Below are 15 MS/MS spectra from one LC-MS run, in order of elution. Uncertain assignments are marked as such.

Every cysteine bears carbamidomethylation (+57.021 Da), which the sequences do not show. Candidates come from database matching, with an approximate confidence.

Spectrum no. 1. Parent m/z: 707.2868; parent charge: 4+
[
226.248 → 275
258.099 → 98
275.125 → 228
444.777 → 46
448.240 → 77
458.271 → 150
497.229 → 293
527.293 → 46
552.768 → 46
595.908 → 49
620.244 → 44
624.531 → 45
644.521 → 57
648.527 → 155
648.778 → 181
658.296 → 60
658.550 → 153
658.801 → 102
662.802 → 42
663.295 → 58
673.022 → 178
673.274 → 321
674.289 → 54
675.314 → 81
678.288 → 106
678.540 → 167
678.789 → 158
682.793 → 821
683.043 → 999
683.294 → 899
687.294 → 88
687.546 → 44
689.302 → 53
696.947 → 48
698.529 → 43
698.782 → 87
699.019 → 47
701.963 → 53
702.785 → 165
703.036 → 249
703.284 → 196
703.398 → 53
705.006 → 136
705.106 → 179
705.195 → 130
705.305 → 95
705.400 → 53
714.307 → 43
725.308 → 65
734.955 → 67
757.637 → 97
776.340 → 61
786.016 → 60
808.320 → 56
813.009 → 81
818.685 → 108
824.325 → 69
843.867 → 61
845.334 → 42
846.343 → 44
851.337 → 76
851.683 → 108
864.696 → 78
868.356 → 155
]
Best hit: HHESEYGTTHSEDRS[Phospho]PRDS[Phospho]PVSR [80%] or HHESEYGTTHS[Phospho]EDRSPRDS[Phospho]PVSR [5%]
Peaks accounted for for the leading candidate:
275.13: b2
448.24: y8-H3PO4++
458.27: y4
497.23: y8++
527.29: y5-H3PO4
620.24: b5
673.02: y22++++
673.27: y22++++ iso1
682.79: prec-H3PO4++++
683.04: prec-H3PO4++++ iso1
683.29: prec-H3PO4++++ iso2
702.79: prec-H2O++++
703.04: prec-NH3++++
703.28: prec-NH3++++ iso1
808.32: y20+++
824.33: y13++
843.87: y14-H3PO4++
851.34: y21+++
868.36: b15-H3PO4++

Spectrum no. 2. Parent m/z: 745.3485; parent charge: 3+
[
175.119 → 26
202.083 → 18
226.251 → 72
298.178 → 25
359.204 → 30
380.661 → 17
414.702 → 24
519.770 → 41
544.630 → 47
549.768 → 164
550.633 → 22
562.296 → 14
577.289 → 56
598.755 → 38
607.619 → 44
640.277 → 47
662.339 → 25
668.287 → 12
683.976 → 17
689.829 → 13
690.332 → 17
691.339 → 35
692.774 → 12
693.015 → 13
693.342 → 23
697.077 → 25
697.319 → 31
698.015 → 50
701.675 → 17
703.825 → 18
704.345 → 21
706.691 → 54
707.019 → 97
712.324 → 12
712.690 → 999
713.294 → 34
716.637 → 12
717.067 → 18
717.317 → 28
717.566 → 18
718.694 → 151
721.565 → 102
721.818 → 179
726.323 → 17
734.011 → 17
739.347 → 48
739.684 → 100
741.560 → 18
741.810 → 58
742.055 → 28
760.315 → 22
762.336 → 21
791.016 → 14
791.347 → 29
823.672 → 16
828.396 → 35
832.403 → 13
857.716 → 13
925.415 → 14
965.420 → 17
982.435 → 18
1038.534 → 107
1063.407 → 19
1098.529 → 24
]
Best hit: SNTSDTRPRT[Phospho]PIHESAATGR [85%] or something unlisted [15%]
Modified residues: phosphorylation on T10
Formula: C86H145N32O36P
Precursor error: -0.0 ppm
Intensity explained: 51%
Peaks accounted for:
175.12: y1
202.08: b2
414.70: y8++
519.77: y10++
549.77: b10-H3PO4++
562.30: y6
598.76: b10++
691.34: y7
703.83: b12++
712.69: prec-H3PO4+++
739.35: prec-H2O+++
739.68: prec-H2O+++ iso1
762.34: b7
828.40: y8
1038.53: y10
1098.53: b10-H3PO4

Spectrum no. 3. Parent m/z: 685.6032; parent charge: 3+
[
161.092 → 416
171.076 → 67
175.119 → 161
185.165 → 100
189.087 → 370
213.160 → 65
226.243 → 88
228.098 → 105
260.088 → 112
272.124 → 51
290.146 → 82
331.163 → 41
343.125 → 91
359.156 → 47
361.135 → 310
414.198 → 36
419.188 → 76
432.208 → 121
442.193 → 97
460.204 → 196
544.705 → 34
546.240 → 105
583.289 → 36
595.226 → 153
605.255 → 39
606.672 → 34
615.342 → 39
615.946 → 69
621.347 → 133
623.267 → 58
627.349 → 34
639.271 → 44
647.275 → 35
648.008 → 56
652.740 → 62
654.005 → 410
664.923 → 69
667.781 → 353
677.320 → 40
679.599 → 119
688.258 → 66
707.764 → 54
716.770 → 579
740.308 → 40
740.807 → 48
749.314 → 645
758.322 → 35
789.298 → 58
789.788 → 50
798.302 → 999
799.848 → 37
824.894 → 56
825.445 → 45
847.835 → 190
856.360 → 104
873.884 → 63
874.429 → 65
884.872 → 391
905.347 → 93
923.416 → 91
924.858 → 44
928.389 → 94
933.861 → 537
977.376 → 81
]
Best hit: TSGDVYGADTGSSRS[Phospho]DEDR [45%] or TSGDVYGADTGSS[Phospho]RSDEDR [30%] or TSGDVYGADTGS[Phospho]SRSDEDR [20%]
Peaks accounted for for the leading candidate:
161.09: a2
171.08: b2-H2O
175.12: y1
189.09: b2
228.10: b3-H2O
260.09: int(SGD)
272.12: int(GDV)
290.15: y2
343.13: b4-H2O
359.16: int(SGDV)
361.14: b4
419.19: y3
432.21: a5
442.19: b5-H2O
460.20: b5
544.71: y9++
546.24: y10-H3PO4++
595.23: y10++
605.26: b6-H2O
623.27: b6
639.27: y12-H3PO4++
652.74: y11++
667.78: y13-H3PO4++
679.60: prec-H2O+++
688.26: y12++
707.76: y13-H2O++
716.77: y13++
749.31: y14-H3PO4++
789.30: y14-H2O++
789.79: y14-NH3++
798.30: y14++
847.84: y15++
856.36: y16-H3PO4++
884.87: y17-H3PO4++
905.35: y16++
924.86: y17-H2O++
928.39: y18-H3PO4++
933.86: y17++
977.38: y18++

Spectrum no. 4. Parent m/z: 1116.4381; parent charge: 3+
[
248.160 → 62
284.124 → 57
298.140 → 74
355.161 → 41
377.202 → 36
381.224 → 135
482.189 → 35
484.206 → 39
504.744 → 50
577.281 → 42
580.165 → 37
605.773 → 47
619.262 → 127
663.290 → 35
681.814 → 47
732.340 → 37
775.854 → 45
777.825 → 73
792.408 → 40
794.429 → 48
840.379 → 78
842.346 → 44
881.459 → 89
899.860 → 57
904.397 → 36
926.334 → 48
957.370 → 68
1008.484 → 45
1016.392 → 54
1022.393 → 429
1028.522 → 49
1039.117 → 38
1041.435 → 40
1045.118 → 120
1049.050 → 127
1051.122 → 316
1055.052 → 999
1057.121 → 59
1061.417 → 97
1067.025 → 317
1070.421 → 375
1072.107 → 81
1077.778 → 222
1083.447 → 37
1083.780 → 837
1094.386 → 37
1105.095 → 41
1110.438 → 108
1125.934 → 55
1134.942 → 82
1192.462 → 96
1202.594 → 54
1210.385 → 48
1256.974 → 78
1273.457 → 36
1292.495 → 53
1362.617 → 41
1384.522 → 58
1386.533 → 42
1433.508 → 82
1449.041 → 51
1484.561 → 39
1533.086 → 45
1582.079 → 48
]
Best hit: SNTCRPSTS[Phospho]SDIS[Phospho]DESTCSSFSGNNKPHK [45%] or SNTCRPSTSS[Phospho]DIS[Phospho]DESTCSSFSGNNKPHK [35%] or SNTCRPS[Phospho]TSSDIS[Phospho]DESTCSSFSGNNKPHK [5%]
Peaks accounted for for the leading candidate:
381.22: y3
619.26: b5
681.81: y12++
732.34: y13++
775.85: y14++
794.43: y7
840.38: y15++
881.46: y8
904.40: b8
1028.52: y9
1083.78: prec-H3PO4+++
1110.44: prec-H2O+++
1202.59: y11
1256.97: b23-H3PO4++
1273.46: b11
1362.62: y12
1386.53: b12

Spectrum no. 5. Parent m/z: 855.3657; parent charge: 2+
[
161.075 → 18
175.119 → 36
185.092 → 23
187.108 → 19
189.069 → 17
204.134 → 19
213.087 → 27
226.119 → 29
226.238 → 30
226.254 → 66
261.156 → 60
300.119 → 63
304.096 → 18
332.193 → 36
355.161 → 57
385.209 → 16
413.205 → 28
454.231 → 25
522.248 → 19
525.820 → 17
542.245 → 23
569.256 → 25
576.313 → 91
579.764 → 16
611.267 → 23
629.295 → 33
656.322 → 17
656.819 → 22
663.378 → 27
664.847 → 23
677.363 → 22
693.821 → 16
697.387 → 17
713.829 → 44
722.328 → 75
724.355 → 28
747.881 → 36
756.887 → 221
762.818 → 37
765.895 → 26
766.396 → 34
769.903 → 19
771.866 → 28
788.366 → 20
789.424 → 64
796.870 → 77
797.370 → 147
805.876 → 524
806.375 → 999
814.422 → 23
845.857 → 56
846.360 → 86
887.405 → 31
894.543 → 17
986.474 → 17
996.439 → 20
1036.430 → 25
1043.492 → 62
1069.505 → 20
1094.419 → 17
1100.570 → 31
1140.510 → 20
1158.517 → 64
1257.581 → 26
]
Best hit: S[Phospho]VGEVDGGDHTPFAGGK [99%]
Modified residues: phosphorylation on S1
Formula: C69H105N20O29P
Precursor error: +4.4 ppm
Intensity explained: 49%
Peaks accounted for:
187.11: y2-NH3
204.13: y2
226.12: b3-H3PO4
261.16: y3
332.19: y4
355.16: b4-H3PO4
385.21: int(VGEV)
454.23: b5-H3PO4
522.25: y11++
569.26: b6-H3PO4
576.31: y6
579.76: y12++
629.30: y13++
677.36: y7
693.82: y14++
722.33: y15++
771.87: y16++
806.38: prec-H3PO4++
814.42: y8
846.36: prec-H2O++
986.47: y10
1036.43: b11-H3PO4
1043.49: y11
1140.51: y12-H2O
1158.52: y12
1257.58: y13

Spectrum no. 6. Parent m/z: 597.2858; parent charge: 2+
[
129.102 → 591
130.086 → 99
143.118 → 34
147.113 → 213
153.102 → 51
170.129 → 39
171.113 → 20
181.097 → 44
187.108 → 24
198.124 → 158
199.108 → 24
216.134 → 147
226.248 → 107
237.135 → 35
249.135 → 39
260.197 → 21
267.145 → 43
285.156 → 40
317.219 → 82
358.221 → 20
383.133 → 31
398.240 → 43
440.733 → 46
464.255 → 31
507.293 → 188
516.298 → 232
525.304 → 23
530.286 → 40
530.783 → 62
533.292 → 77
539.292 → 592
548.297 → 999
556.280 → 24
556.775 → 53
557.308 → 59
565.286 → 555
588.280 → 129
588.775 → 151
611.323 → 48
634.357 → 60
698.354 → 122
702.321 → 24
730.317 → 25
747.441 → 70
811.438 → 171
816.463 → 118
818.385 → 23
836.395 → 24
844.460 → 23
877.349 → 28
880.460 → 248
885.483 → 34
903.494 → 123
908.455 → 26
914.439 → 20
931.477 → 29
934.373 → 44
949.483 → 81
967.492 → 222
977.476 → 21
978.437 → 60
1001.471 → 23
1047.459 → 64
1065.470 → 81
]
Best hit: KSS[Phospho]LSFM[Oxidation]GIK [99%]
Modified residues: phosphorylation on S3 and oxidation on M7
Formula: C49H85N12O18PS
Precursor error: +0.6 ppm
Intensity explained: 69%
Peaks accounted for:
129.10: y1-H2O
130.09: y1-NH3
143.12: int(GI-CO)
147.11: y1
171.11: int(GI)
198.12: b2-H2O
199.11: b2-NH3
216.13: b2
260.20: y2
285.16: b3-H3PO4
317.22: y3
383.13: b3
398.24: b4-H3PO4
440.73: y8-H3PO4++
464.26: y4
548.30: prec-H3PO4++
565.29: prec-CH4SO++
588.28: prec-H2O++
588.78: prec-NH3++
611.32: y5
634.36: y6-CH4SO
698.35: y6
702.32: a6
730.32: b6
747.44: y7-CH4SO
811.44: y7
836.40: b8-H3PO4
877.35: b7
880.46: y8-H3PO4
914.44: y8-CH4SO
934.37: b8
949.48: b9-H3PO4
967.49: y9-H3PO4
978.44: y8
1001.47: y9-CH4SO
1047.46: b9
1065.47: y9

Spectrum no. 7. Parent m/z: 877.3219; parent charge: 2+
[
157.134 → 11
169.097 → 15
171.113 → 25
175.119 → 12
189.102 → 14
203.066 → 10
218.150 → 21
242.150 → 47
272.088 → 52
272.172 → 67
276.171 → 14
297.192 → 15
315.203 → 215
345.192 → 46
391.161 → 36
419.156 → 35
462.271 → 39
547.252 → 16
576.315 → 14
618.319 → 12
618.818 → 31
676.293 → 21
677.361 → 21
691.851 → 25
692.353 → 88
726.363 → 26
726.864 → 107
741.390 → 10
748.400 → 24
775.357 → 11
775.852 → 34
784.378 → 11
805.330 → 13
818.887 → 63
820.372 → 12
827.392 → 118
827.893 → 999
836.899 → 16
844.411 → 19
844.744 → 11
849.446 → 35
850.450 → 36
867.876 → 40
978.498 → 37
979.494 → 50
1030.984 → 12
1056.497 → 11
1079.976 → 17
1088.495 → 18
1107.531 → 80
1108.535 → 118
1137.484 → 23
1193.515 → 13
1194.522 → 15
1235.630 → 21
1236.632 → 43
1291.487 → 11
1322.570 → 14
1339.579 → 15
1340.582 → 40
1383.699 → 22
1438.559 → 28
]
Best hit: GNYS[Phospho]PCSS[Phospho]PSGIDPR [45%] or GNYS[Phospho]PCS[Phospho]SPSGIDPR [10%] or something unlisted [45%]
Peaks accounted for for the leading candidate:
175.12: y1
272.17: y2
741.39: y7

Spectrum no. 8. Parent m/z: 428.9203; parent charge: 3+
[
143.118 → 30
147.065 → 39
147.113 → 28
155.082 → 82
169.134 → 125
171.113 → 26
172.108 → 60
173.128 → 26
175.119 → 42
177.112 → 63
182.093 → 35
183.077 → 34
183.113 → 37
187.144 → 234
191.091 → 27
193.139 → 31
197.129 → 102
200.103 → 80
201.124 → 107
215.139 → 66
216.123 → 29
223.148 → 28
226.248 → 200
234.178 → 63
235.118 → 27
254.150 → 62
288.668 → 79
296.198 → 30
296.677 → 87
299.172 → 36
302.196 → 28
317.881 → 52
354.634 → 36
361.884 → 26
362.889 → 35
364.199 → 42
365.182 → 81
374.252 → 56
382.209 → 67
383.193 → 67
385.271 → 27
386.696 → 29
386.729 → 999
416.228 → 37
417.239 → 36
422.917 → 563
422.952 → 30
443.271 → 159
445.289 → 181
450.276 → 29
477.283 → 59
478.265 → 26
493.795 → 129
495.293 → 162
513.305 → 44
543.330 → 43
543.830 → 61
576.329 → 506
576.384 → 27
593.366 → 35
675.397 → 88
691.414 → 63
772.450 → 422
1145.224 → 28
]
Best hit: QAVTIPVMAKAR [99%]
Modified residues: none
Formula: C56H101N17O15S
Precursor error: +0.5 ppm
Intensity explained: 76%
Peaks accounted for:
143.12: int(AV-CO)
169.13: int(PV-CO)
171.11: int(AV)
172.11: a2
173.13: int(VT-CO)
175.12: y1
182.09: b2-H2O
183.08: b2-NH3
183.11: int(VT-H2O)
187.14: int(TI-CO)
197.13: int(PV)
200.10: b2
201.12: int(VT)
215.14: int(TI)
223.15: y4++
288.67: y5++
299.17: b3
374.25: y3
382.21: b4-H2O
383.19: b4-NH3
386.73: y7++
422.92: prec-H2O+++
443.27: y8++
445.29: y4
493.80: y9++
495.29: b5-H2O
513.31: b5
543.33: y10++
576.33: y5
675.40: y6
691.41: b7-H2O
772.45: y7

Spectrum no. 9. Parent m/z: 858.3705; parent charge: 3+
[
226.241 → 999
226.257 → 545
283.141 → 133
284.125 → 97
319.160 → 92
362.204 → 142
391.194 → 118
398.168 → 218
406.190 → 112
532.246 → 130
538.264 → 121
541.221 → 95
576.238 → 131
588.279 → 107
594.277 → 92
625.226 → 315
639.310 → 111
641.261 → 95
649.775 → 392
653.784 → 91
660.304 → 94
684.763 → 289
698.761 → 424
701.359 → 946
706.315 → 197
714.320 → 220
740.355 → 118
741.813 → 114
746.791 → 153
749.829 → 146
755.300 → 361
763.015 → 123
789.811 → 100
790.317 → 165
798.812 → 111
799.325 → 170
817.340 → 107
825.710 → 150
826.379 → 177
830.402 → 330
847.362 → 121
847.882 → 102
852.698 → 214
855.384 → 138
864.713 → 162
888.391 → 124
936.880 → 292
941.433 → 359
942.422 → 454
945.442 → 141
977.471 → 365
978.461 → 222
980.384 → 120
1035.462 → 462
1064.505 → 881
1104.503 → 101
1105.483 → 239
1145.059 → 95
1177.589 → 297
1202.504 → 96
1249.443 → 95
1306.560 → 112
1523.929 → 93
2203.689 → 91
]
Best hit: T[Phospho]KNSNHDENEFISFEPNQNTK [70%] or TKNS[Phospho]NHDENEFISFEPNQNTK [20%]
Peaks accounted for for the leading candidate:
362.20: y3
576.24: b10-H3PO4++
625.23: b5
649.78: b11-H3PO4++
698.76: b11++
701.36: y6
706.32: b12-H3PO4++
746.79: b12-NH3++
749.83: b13-H3PO4++
755.30: b12++
789.81: b13-H2O++
790.32: b13-NH3++
798.81: b13++
825.71: prec-H3PO4+++
830.40: y7
852.70: prec-NH3+++
936.88: b15++
977.47: y8
1064.51: y9
1177.59: y10
1249.44: b10

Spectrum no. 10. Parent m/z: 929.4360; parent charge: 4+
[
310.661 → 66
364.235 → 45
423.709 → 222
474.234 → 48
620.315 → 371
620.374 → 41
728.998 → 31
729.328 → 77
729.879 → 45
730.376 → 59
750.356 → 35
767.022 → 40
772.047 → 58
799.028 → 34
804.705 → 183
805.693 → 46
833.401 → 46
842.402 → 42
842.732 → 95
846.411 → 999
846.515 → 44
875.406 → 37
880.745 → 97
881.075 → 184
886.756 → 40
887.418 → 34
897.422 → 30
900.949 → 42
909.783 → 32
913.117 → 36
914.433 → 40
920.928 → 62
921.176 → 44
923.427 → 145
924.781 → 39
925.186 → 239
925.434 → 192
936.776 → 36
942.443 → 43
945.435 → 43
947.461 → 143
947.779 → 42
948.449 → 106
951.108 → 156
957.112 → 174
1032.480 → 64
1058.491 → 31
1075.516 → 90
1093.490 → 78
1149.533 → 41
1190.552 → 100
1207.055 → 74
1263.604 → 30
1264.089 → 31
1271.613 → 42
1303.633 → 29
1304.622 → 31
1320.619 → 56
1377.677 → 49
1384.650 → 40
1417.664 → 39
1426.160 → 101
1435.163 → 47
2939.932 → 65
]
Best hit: LLHGLNSHSHRHS[Phospho]PNSQSDLNLDQTPEPSFNR [60%] or LLHGLNS[Phospho]HSHRHSPNSQSDLNLDQTPEPSFNR [15%] or LLHGLNSHS[Phospho]HRHSPNSQSDLNLDQTPEPSFNR [10%]
Peaks accounted for for the leading candidate:
310.66: y5++
364.24: b3
423.71: y7++
474.23: y8++
620.32: y5
729.00: b19+++
729.33: b19+++ iso1
729.88: b13-H3PO4++
730.38: b13-H3PO4++ iso1
804.71: b21+++
842.40: b22+++
842.73: b22+++ iso1
846.41: y7
875.41: b15-H2O++
880.75: b23+++
881.08: b23+++ iso1
923.43: b24+++
925.19: prec-NH3++++
925.43: prec-NH3++++ iso1
947.46: y8
957.11: b25+++
1032.48: b27+++
1058.49: y9-NH3
1075.52: y9
1149.53: b20++
1190.55: y10
1271.61: b23-H3PO4++
1303.63: y11
1320.62: b23++
1384.65: b24++
1417.66: y12
1426.16: b25-H2O++
1435.16: b25++

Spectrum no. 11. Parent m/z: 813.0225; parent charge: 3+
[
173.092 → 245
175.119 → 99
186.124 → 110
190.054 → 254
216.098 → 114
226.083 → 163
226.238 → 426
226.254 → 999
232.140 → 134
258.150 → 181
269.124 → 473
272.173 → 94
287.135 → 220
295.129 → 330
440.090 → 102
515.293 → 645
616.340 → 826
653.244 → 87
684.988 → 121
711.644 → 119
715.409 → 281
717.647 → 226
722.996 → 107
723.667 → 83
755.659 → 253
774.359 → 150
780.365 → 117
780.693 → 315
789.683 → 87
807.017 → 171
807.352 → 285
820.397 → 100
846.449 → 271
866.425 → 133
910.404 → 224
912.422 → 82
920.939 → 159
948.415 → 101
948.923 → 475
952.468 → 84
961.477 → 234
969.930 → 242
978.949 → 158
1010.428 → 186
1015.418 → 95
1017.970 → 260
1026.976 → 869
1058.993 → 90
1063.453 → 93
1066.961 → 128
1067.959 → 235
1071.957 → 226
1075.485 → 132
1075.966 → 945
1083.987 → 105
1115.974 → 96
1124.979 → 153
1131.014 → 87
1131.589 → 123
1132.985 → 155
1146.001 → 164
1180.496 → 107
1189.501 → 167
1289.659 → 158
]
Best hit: ATNPDSNGS[Phospho]SHGTGLDMVTPVSGR [50%] or ATNPDSNGSS[Phospho]HGTGLDMVTPVSGR [40%]
Peaks accounted for for the leading candidate:
173.09: b2
175.12: y1
216.10: int(TN)
232.14: y2
258.15: y5++
269.12: b3-H2O
287.14: b3
515.29: y5
616.34: y6
715.41: y7
717.65: y21+++
755.66: y22+++
780.37: prec-H3PO4+++
780.69: prec-H3PO4+++ iso1
807.02: prec-H2O+++
807.35: prec-NH3+++
820.40: y17-H3PO4++
846.45: y8
920.94: y19-H3PO4++
961.48: y9
969.93: y19++
1026.98: y21-H3PO4++
1066.96: y21-H2O++
1075.97: y21++
1083.99: y22-H3PO4++
1131.59: y11
1132.99: y22++
1289.66: y13

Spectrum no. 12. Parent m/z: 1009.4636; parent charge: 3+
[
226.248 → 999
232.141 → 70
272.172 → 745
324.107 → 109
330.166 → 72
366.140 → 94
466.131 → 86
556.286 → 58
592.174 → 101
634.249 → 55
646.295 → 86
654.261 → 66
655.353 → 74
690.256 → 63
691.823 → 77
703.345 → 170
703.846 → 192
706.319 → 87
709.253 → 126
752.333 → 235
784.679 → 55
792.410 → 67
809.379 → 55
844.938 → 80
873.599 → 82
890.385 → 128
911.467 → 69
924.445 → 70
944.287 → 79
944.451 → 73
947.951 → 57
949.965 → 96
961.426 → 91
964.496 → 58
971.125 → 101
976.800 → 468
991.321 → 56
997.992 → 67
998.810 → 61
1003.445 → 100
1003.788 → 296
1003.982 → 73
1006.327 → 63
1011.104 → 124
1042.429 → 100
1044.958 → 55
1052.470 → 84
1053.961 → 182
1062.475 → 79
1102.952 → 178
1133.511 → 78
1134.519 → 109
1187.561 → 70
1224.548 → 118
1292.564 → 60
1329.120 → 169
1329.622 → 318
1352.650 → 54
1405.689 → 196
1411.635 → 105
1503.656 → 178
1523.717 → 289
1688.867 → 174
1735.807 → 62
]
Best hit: ITDITDQHGNEWLPDSAATAHVTNS[Phospho]PR [95%]
Modified residues: phosphorylation on S25
Formula: C125H193N38O48P
Precursor error: +4.0 ppm
Intensity explained: 52%
Taxon: Arabidopsis thaliana
Peaks accounted for:
272.17: y2
330.17: b3
556.29: y5-H3PO4
646.30: y12++
654.26: y5
655.35: y6-H3PO4
703.35: y14-H3PO4++
703.85: y14-H3PO4++ iso1
752.33: y14++
792.41: y7-H3PO4
890.39: y7
924.45: b8
961.43: y8
964.50: y9-H3PO4
976.80: prec-H3PO4+++
1003.79: prec-NH3+++
1062.48: y9
1133.51: y10
1134.52: y10 iso1
1224.55: b11
1292.56: y23++
1329.12: b25-H3PO4++
1329.62: b25-H3PO4++ iso1
1405.69: y14-H3PO4
1503.66: y14
1523.72: b13
1735.81: b15

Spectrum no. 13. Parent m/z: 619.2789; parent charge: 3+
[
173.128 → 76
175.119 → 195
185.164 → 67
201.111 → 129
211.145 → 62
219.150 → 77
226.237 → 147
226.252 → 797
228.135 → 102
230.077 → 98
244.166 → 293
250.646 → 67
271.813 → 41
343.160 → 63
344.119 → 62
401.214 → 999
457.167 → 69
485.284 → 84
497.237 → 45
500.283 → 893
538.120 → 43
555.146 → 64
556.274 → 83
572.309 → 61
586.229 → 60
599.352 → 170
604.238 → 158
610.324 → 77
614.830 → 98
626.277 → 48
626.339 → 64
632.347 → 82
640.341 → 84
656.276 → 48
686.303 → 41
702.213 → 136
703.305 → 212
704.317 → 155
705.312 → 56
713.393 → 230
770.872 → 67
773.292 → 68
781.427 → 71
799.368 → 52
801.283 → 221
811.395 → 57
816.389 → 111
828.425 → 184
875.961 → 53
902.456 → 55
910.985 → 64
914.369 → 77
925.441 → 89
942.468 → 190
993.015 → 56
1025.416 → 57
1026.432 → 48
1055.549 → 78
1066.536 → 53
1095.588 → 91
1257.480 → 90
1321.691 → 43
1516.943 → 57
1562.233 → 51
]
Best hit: S[Phospho]NSGEFVLNDNVVPER [70%] or SNS[Phospho]GEFVLNDNVVPER [30%]
Taxon: Arabidopsis thaliana
Peaks accounted for for the leading candidate:
175.12: y1
201.11: y3++
228.14: int(LN)
230.08: int(ND)
250.65: y4++
343.16: int(LND)
344.12: int(NDN)
401.21: y3
457.17: b5-H3PO4
500.28: y4
538.12: b5-NH3
555.15: b5
599.35: y5
604.24: b6-H3PO4
702.21: b6
703.31: b7-H3PO4
713.39: y6
773.29: a7
801.28: b7
811.40: y7-NH3
816.39: b8-H3PO4
828.43: y7
914.37: b8
925.44: y8-NH3
942.47: y8
1055.55: y9
1257.48: b11

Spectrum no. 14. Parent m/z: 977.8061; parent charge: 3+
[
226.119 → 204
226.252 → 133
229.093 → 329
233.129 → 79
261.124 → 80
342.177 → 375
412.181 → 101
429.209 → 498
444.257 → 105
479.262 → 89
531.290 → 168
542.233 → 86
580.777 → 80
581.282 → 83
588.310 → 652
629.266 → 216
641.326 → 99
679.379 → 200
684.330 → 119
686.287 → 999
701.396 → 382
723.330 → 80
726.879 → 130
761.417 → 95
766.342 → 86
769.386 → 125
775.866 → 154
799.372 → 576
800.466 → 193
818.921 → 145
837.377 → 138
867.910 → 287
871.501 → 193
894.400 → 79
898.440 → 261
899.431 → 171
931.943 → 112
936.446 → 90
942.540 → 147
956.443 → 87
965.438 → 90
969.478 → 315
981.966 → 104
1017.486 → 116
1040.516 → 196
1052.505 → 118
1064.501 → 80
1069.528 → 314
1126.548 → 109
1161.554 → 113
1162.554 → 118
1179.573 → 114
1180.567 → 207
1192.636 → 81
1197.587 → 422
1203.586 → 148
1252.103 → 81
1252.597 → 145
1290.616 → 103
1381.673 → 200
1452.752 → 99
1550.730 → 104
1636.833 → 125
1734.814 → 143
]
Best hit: NNLSPSASQGIGAPSPYSYAAVLGSSLS[Phospho]R [70%] or NNLSPSASQGIGAPSPYSYAAVLGSS[Phospho]LSR [25%]
Peaks accounted for for the leading candidate:
226.12: int(GAP)
229.09: b2
233.13: int(PY-CO)
261.12: int(PY)
342.18: b3
412.18: b4-NH3
429.21: b4
444.26: y4-H3PO4
531.29: y5-H3PO4
542.23: y4
588.31: y6-H3PO4
629.27: y5
684.33: b7
686.29: y6
701.40: y7-H3PO4
726.88: y14-H3PO4++
775.87: y14++
799.37: y7
800.47: y8-H3PO4
818.92: y16-H3PO4++
867.91: y16++
871.50: y9-H3PO4
898.44: y8
931.94: y18++
942.54: y10-H3PO4
956.44: b10
969.48: y9
1040.52: y10
1052.51: b11-NH3
1069.53: b11
1126.55: b12
1179.57: b13-H2O
1180.57: b13-NH3
1192.64: y12-H3PO4
1197.59: b13
1203.59: y11
1252.10: y25++
1252.60: y25++ iso1
1290.62: y12
1381.67: b15
1452.75: y14-H3PO4
1550.73: y14
1636.83: y16-H3PO4
1734.81: y16

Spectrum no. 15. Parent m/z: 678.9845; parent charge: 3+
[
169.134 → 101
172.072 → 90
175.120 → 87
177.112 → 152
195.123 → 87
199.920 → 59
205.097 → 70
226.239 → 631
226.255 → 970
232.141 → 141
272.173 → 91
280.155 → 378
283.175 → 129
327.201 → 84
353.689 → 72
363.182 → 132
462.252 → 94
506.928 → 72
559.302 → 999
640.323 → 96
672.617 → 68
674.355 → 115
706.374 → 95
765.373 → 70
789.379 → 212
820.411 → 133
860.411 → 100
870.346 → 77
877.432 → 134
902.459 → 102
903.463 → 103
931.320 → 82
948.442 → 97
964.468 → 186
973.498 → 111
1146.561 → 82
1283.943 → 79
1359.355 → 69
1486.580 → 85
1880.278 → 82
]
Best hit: S[Phospho]YTNLLDLASGNFPVMGR [80%] or SYT[Phospho]NLLDLASGNFPVMGR [15%]
Taxon: Arabidopsis thaliana
Peaks accounted for for the leading candidate:
172.07: int(GN)
175.12: y1
232.14: y2
280.16: y5++
353.69: y6++
363.18: y3
462.25: y4
559.30: y5
674.36: b6-H3PO4
706.37: y6
789.38: b7-H3PO4
820.41: y7
860.41: y8-NH3
877.43: y8
902.46: b8-H3PO4
903.46: b8-H3PO4 iso1
964.47: y9
973.50: b9-H3PO4

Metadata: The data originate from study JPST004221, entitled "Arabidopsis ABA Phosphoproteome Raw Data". The material is from Arabidopsis thaliana. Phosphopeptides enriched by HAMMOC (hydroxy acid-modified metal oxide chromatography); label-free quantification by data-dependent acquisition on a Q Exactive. Conditions of this sample: strain: Col-0; genotype: wild type; material: shoot; treatment: abscisic acid (ABA); dose: 50 µM; time: 90 min; extract: phosphopeptide enrichment (HAMMOC). The peptides result from digestion with trypsin. Instrument and fragmentation method: Q Exactive, HCD.